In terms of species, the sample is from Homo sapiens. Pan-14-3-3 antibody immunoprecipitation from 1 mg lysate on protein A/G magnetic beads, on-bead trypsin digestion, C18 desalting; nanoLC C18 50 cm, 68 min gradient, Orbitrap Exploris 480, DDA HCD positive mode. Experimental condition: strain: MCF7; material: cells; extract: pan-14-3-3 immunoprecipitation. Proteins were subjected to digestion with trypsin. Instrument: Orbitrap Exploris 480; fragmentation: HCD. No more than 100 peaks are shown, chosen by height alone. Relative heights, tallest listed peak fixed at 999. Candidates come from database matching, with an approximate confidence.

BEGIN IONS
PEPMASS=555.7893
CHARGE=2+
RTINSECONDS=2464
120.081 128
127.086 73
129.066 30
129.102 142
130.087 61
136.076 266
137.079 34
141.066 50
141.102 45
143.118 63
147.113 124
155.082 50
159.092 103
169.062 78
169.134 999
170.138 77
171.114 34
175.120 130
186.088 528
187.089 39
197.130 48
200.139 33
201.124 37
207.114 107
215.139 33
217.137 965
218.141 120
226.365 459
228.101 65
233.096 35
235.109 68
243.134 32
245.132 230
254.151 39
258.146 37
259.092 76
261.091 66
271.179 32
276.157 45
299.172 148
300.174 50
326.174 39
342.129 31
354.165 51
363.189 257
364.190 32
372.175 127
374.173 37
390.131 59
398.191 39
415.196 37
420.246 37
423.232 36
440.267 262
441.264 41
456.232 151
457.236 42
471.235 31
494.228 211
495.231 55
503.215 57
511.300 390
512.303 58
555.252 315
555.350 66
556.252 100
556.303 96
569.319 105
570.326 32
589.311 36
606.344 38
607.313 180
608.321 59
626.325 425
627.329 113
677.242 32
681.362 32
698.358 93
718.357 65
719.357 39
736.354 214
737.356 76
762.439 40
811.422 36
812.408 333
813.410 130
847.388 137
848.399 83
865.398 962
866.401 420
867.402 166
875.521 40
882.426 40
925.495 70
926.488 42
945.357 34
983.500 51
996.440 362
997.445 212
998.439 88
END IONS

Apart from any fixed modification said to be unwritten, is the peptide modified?
Nope.

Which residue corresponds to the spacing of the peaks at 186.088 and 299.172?
That is a gap of 113.084, so it matches leucine or isoleucine (L/I) (residue mass 113.084).

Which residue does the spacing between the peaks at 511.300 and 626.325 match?
The gap amounts to 115.025; the matching residue is aspartate (D) at residue mass 115.027.

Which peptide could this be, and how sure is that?
ANLWDAPPAR
Match probability: 99%

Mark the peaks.
159.09 (immonium W), 169.06 (b_2-NH3), 175.12 (y_1), 186.09 (b_2), 187.09 (b_2 M+1), 271.18 (a_3), 299.17 (b_3), 300.17 (b_3 M+1), 398.19 (y_7-NH3(2+)), 415.20 (int. LWD), 423.23 (y_4-NH3), 440.27 (y_4), 511.30 (y_5), 512.30 (y_5 M+1), 626.33 (y_6), 627.33 (y_6 M+1), 812.41 (y_7), 813.41 (y_7 M+1), 925.50 (y_8)
Probably mixed in: LMEEIMSEK [z=2] - 147.11 (y_1), 245.13 (b_2), 276.16 (y_2), 363.19 (y_3), 374.17 (b_3), 494.23 (y_4), 503.22 (b_4), 607.31 (y_5), 736.35 (y_6), 865.40 (y_7), 996.44 (y_8)